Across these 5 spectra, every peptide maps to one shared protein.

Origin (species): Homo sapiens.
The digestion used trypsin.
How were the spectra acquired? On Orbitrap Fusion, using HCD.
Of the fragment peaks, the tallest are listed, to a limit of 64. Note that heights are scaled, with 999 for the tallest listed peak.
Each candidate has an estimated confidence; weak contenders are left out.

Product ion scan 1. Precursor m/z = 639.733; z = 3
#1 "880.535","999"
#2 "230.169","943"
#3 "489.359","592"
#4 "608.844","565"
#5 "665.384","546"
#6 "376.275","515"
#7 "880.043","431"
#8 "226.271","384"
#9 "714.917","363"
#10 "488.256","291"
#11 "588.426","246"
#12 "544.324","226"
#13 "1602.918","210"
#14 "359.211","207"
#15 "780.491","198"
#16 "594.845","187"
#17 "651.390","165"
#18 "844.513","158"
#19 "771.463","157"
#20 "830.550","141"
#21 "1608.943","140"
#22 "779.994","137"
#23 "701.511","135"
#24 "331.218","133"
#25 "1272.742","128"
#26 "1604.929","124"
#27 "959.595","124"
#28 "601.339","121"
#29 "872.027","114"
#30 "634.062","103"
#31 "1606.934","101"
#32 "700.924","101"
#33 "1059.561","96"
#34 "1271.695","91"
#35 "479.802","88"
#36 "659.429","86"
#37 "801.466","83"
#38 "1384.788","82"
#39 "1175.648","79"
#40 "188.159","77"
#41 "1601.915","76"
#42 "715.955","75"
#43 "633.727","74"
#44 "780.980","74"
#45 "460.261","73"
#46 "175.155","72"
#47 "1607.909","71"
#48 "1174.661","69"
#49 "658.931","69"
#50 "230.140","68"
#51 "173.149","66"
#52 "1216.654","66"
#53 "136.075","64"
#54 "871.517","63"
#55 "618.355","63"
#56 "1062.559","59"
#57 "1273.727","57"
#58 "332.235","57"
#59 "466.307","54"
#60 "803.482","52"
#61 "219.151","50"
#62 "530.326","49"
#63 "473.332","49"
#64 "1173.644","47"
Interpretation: [TMT6plex]-EELK[TMT6plex]EELVLK[TMT6plex]
Probability correct: 0.99
Runners-up: nothing close
Fragment annotation:
376.275  y1
489.359  y2
588.426  y3
701.511  y4
830.550  y5
959.595  y6
658.931  y7^2
779.994  y9^2
359.211  b1
488.256  b2
601.339  b3
479.802  b4^2
544.324  b5^2
608.844  b6^2
665.384  b7^2
714.917  b8^2
771.463  b9^2
331.218  a1
460.261  a2
633.727  p-H2O^3
634.062  p-NH3^3
230.169  intact tag
659.429  y7^2 iso1
780.491  y9^2 iso1

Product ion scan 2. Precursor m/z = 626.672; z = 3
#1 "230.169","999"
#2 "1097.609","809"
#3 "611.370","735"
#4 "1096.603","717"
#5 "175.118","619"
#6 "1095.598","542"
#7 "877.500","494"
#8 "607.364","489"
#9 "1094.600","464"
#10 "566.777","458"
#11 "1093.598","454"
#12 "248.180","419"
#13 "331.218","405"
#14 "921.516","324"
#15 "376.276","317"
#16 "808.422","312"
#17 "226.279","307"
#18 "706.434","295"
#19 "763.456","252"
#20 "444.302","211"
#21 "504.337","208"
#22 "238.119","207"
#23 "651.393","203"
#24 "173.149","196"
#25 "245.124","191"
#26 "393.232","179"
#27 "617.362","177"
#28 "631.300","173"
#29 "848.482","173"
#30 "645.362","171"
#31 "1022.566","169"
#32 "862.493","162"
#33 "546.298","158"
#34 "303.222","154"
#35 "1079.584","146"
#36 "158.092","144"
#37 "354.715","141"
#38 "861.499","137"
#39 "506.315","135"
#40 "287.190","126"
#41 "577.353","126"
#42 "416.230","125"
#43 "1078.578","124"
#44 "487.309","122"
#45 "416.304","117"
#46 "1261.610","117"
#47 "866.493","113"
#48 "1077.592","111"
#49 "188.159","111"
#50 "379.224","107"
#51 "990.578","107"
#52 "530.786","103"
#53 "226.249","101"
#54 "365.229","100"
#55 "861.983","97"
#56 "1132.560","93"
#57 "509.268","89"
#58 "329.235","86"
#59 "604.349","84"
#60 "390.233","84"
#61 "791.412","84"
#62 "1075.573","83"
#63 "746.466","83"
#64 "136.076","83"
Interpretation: [TMT6plex]-RIEEMEDELQK[TMT6plex]
Probability correct: 0.98
Runners-up: nothing close
Fragment annotation:
376.276  y1
504.337  y2
746.466  y4
861.499  y5
379.224  b4^2
509.268  b6^2
1132.560  b7
566.777  b7^2
1261.610  b8
631.300  b8^2
487.309  y2-NH3
611.370  b3-NH3
230.169  intact tag

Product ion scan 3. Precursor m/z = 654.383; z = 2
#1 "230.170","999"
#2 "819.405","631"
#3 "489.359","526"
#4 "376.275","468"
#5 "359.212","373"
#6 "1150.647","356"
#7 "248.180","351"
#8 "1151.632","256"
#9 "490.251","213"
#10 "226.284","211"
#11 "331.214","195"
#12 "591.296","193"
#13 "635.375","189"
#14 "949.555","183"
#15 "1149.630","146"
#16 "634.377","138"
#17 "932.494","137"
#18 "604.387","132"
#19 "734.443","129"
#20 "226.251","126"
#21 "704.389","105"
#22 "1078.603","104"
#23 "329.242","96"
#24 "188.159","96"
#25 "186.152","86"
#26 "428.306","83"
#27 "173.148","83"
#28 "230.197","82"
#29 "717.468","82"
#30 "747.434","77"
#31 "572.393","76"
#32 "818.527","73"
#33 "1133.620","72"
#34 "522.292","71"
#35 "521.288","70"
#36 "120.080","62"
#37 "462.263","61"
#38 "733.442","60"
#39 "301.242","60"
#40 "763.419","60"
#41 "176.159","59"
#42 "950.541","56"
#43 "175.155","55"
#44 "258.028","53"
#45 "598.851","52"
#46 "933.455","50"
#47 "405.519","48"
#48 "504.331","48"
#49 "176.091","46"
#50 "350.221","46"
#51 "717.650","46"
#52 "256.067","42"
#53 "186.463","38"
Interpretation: [TMT6plex]-EMTLDLK[TMT6plex]
Probability correct: 0.99
Runners-up: nothing close
Fragment annotation:
376.275  y1
489.359  y2
604.387  y3
717.468  y4
949.555  y6
359.212  b1
490.251  b2
591.296  b3
704.389  b4
819.405  b5
932.494  b6
331.214  a1
462.263  a2
230.170  intact tag

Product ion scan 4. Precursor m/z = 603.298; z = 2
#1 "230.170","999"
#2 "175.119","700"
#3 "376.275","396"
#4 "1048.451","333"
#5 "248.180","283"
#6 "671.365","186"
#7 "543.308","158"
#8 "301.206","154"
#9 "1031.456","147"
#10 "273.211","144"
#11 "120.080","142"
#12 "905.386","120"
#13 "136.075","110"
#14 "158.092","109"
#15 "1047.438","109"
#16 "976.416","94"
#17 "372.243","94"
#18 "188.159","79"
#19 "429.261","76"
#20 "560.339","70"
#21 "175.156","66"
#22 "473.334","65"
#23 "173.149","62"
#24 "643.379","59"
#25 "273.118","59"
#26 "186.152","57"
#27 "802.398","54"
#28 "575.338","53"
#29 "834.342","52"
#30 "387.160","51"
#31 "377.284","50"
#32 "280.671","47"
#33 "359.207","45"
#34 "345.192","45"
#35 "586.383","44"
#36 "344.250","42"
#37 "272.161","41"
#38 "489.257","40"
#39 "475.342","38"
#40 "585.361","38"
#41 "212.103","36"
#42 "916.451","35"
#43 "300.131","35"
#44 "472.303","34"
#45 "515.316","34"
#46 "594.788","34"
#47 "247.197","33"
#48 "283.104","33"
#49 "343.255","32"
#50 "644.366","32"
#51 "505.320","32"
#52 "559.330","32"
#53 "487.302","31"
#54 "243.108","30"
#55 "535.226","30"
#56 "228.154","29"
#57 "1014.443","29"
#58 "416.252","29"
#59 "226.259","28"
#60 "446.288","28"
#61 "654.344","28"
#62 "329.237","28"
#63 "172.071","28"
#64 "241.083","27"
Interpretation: [TMT6plex]-AAGNQMNDR
Probability correct: 0.99
Runners-up: nothing close
Fragment annotation:
175.119  y1
535.226  y4
834.342  y7
905.386  y8
301.206  b1
372.243  b2
429.261  b3
543.308  b4
671.365  b5
802.398  b6
916.451  b7
158.092  y1-NH3
273.118  y2-NH3
387.160  y3-NH3
654.344  b5-NH3
1014.443  b8-NH3
273.211  a1
344.250  a2
515.316  a4
594.788  p-NH3^2
243.108  internal-AGN
300.131  internal-GNQ
230.170  intact tag

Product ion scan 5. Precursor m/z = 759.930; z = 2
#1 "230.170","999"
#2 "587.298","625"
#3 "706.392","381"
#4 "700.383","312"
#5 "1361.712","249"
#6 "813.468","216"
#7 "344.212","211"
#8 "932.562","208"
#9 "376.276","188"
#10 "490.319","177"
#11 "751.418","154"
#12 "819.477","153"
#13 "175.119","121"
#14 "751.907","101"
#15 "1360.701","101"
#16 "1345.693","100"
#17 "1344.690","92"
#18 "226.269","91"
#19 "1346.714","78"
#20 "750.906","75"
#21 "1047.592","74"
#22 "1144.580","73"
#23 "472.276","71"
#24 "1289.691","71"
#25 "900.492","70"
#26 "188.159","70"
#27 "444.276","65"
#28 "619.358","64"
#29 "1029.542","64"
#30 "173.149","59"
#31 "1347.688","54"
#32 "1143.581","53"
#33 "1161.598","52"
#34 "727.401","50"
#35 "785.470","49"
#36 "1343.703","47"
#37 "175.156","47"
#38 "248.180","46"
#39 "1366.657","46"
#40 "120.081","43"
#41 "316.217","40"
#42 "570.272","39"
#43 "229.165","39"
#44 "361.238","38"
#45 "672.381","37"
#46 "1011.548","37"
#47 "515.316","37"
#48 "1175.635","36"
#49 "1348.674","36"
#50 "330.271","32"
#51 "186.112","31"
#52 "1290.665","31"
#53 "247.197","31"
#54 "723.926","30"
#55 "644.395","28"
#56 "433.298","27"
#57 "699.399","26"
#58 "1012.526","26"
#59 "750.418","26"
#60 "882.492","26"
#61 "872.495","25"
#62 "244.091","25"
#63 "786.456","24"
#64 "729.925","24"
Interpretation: [TMT6plex]-NQDLISENK[TMT6plex]
Probability correct: 0.99
Runners-up: nothing close
Fragment annotation:
376.276  y1
490.319  y2
619.358  y3
706.392  y4
819.477  y5
932.562  y6
1047.592  y7
1175.635  y8
344.212  b1
472.276  b2
587.298  b3
700.383  b4
813.468  b5
900.492  b6
1029.542  b7
1143.581  b8
570.272  b3-NH3
882.492  b6-H2O
1012.526  b7-NH3
316.217  a1
444.276  a2
785.470  a5
751.418  p-NH3^2
244.091  internal-QD
230.170  intact tag
1144.580  b8 iso1

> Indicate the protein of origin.
Transport and Golgi organization protein 1 homolog (MIA3, Q5JRA6).